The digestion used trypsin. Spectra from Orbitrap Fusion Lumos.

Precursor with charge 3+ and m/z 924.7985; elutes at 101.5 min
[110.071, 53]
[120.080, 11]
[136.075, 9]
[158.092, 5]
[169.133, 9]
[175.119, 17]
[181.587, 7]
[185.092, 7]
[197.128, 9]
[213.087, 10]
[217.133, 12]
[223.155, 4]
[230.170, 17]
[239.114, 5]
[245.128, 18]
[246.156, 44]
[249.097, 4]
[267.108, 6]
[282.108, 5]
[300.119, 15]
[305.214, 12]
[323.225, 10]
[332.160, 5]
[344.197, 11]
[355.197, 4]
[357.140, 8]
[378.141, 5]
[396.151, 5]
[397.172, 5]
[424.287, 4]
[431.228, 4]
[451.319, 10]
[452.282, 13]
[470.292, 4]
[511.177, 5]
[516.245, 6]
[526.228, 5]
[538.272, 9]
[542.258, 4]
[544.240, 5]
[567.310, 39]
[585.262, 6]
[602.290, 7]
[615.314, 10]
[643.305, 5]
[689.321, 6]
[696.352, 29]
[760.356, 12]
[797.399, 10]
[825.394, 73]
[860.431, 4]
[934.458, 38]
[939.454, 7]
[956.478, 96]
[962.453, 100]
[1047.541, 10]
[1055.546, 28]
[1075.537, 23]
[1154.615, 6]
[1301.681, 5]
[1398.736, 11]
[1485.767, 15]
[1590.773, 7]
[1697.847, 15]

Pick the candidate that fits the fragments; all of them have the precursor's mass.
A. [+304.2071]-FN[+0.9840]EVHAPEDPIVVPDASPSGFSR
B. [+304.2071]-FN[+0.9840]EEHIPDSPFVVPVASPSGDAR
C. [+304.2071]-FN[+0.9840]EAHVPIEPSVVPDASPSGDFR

[+304.2071]-FN[+0.9840]EEHIPDSPFVVPVASPSGDAR, option B.

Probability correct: 0.99
Assigned peaks:
mz,ion
175.119,y1
246.156,y2
602.290,y6
689.321,y7
760.356,y8
956.478,y10
1055.546,y11
1154.615,y12
1301.681,y13
1398.736,y14
1485.767,y15
1697.847,y17
452.282,b1
567.310,b2
696.352,b3
825.394,b4
962.453,b5
1075.537,b6
538.272,b6²⁺
158.092,y1-NH3
585.262,y6-NH3
939.454,y10-NH3
424.287,a1
797.399,a4
934.458,a5
1047.541,a6
169.133,int(VP-CO)
185.092,int(SP)
197.128,int(VP)
213.087,int(PD)
217.133,int(PF-CO)
239.114,int(EH-CO)
245.128,int(PF)
249.097,int(EH-H2O)
267.108,int(EH)
282.108,int(PDS-H2O)
300.119,int(PDS)
332.160,int(SPF)
344.197,int(PFV)
355.197,int(PVAS)
357.140,int(PSGD)
378.141,int(EEH-H2O)
396.151,int(EEH)
397.172,int(PDSP)
431.228,int(SPFV)
511.177,int(N[+0.9840]EEH)
544.240,int(PDSPF)
643.305,int(PDSPFV)
110.071,immonium H
120.080,immonium F
305.214,intact tag